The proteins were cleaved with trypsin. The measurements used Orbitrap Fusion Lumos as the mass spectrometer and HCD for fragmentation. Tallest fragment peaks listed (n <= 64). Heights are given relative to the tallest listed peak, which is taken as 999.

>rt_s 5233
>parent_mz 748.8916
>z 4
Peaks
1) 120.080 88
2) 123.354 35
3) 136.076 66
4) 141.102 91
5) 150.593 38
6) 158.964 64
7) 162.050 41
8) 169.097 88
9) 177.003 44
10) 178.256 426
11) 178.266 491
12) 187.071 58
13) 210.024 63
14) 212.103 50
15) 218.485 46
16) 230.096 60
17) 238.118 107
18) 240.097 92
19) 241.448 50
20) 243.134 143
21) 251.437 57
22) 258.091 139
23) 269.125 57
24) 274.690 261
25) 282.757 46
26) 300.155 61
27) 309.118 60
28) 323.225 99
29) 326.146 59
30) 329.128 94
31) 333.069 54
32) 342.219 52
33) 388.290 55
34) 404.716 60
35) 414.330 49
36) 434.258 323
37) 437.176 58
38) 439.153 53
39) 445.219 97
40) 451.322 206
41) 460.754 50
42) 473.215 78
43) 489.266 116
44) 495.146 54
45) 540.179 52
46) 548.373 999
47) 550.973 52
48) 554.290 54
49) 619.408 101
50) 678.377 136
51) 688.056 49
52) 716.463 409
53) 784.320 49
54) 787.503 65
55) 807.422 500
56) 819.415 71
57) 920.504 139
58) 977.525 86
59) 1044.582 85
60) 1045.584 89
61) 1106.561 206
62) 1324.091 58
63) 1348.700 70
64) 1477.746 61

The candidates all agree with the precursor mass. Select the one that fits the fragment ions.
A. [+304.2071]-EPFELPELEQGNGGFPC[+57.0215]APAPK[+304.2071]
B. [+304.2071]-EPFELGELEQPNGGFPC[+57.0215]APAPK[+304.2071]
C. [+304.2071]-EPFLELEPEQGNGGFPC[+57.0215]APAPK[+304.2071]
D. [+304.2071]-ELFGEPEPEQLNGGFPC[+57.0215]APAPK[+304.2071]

Answer: B
Matched b and y ions stand at 11 for A, 14 for B, 10 for C and 10 for D.

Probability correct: 99%
Peak identities: 451.322 -> y1, 548.373 -> y2, 274.690 -> y2²⁺, 619.408 -> y3, 716.463 -> y4, 787.503 -> y5, 1044.582 -> y7, 434.258 -> b1, 678.377 -> b3, 807.422 -> b4, 920.504 -> b5, 977.525 -> b6, 1106.561 -> b7, 1348.700 -> b9, 141.102 -> internal AP-CO, 169.097 -> internal AP, 187.071 -> internal GE, 212.103 -> internal PN, 230.096 -> internal PC[+57.0215]-CO, 243.134 -> internal EL, 258.091 -> internal PC[+57.0215], 269.125 -> internal PNG, 300.155 -> internal ELG, 326.146 -> internal PNGG, 329.128 -> internal PC[+57.0215]A, 473.215 -> internal PNGGF, 120.080 -> imm F, 1045.584 -> y7 13C